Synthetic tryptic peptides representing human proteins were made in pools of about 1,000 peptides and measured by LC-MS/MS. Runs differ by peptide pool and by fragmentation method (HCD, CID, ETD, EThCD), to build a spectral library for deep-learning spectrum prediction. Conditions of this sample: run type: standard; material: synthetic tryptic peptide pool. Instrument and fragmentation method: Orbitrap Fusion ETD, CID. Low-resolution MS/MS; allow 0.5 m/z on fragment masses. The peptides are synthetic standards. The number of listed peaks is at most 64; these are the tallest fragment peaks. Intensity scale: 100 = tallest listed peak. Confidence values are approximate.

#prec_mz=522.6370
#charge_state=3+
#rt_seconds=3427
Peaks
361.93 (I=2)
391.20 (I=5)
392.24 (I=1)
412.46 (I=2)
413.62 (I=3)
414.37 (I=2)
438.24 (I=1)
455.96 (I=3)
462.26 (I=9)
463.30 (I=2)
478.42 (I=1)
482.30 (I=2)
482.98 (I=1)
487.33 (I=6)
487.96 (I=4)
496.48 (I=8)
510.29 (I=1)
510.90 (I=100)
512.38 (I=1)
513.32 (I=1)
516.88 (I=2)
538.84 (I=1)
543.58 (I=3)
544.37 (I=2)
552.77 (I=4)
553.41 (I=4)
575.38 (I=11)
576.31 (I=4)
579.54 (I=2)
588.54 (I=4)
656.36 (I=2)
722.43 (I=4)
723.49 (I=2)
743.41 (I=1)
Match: DKVSILSTFLAPFK (99%)
PTMs: none; Elemental formula: C75H120N16O20; Theoretical neutral mass: 1564.8865 Da; Precursor mass error: +1.7 ppm; Intensity explained: 30%; Bond coverage: 6 of 13; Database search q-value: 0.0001; Precursor neutral mass: 1564.889 Da
Matched peaks: 575.38 = y5, 462.26 = y4, 496.48 = b9^2+, 391.20 = y3, 588.54 = b11^2+, 722.43 = y6, 552.77 = b10^2+, 576.31 = y5 iso1, 455.96 = y8^2+, 463.30 = y4 iso1, 656.36 = b6, 723.49 = y6 iso1, 392.24 = y3 iso1, 743.41 = b7